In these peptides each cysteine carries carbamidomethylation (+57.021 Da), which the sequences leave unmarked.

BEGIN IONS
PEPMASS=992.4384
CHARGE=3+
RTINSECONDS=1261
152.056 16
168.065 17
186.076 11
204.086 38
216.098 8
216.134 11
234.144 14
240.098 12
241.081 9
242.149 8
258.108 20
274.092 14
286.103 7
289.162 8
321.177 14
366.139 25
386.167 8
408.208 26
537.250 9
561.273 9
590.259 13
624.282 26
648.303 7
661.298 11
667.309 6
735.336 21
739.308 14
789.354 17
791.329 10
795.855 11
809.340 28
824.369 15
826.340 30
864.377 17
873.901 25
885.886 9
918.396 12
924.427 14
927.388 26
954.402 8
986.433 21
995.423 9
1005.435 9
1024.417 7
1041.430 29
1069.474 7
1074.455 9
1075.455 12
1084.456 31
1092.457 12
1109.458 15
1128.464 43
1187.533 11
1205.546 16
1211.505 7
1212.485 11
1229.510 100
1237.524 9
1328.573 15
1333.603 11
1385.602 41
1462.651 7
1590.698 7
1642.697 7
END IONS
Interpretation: SKENMAQESSIQEQGVTSNTSDSESSSK (prob. 99%)
Mods: none
Formula: C115H191N35O55S
Matched intensity: 68%
Precursor neutral mass: 2974.293 Da
Fragment assignments: 1229.510: y12, 1128.464: y11, 1385.602: y14, 826.340: y8, 1041.430: y10, 624.282: y6, 927.388: y9, 408.208: y4, 873.901: b16^2+, 986.433: parent-18^3+, 258.108: internal QE, 789.354: b7, 1205.546: b11, 824.369: b15^2+, 1328.573: y13, 739.308: y7, 321.177: y3, 924.427: b17^2+, 234.144: y2, 590.259: b5, 918.396: b8, 240.098: internal QE-18, 1075.455: b10-18 13C, 1092.457: b10, 795.855: b14^2+, 216.134: b2, 1212.485: y12-17, 661.298: b6, 1333.603: b12, 1187.533: b11-18, 1074.455: b10-18, 537.250: y5, 1005.435: b9, 885.886: y17^2+, 242.149: internal IQ, 386.167: internal QEQ, 1211.505: y12-18, 1642.697: y16, 1462.651: b13, 1590.698: b14, 667.309: b12^2+
Further peaks fit a co-eluting peptide: QSSYSQQPYNNQGQQQNMESSGSQGGR (3+), giving 216.098: b2, 289.162: y3, 561.273: y6, 648.303: y7, 735.336: y8, 809.340: b7, 864.377: y9, 995.423: y10, 1109.458: y11, 1237.524: y12

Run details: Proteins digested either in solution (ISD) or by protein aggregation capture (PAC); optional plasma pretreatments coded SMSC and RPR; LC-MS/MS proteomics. Enzyme used for proteolysis: trypsin. Peptide fragmentation: HCD.